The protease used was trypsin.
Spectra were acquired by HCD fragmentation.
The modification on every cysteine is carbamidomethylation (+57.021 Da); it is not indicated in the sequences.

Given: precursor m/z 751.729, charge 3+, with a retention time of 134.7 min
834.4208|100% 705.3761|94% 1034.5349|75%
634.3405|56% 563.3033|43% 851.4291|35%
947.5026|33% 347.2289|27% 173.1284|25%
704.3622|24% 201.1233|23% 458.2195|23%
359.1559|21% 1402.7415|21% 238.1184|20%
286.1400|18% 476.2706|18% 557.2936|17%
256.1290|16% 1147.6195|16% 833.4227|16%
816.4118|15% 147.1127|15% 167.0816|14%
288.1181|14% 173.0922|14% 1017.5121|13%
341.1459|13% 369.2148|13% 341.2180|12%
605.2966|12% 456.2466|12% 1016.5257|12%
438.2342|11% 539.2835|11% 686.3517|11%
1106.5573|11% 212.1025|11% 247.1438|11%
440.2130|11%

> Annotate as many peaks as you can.
y8 at 834.4208 | y7 at 705.3761 | y10 at 1034.5349 | y6 at 634.3405 | y5 at 563.3033 | b8 at 851.4291 | y9 at 947.5026 | y3 at 347.2289 | internal-IS-28 at 173.1284 | b7 at 704.3622 | internal-IS at 201.1233 | b5 at 458.2195 | b4 at 359.1559 | y14 at 1402.7415 | internal-PSA-18 at 238.1184 | internal-GEV at 286.1400 | y4 at 476.2706 | b6 at 557.2936 | internal-PSA at 256.1290 | y11 at 1147.6195 | b8-18 at 833.4227 | y8-18 at 816.4118 | y1 at 147.1127 | internal-TGE at 288.1181 | b2 at 173.0922 | b10-18 at 1017.5121 | b4-18 at 341.1459 | internal-PSAI at 369.2148 | internal-PSAIS at 456.2466 | y10-18 at 1016.5257 | b6-18 at 539.2835 | b7-18 at 686.3517 | b11 at 1106.5573 | b3-18 at 212.1025 | internal-VF at 247.1438 | b5-18 at 440.2130

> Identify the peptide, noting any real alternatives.
ATGEVVFFPSAISLEAASESLK - 99%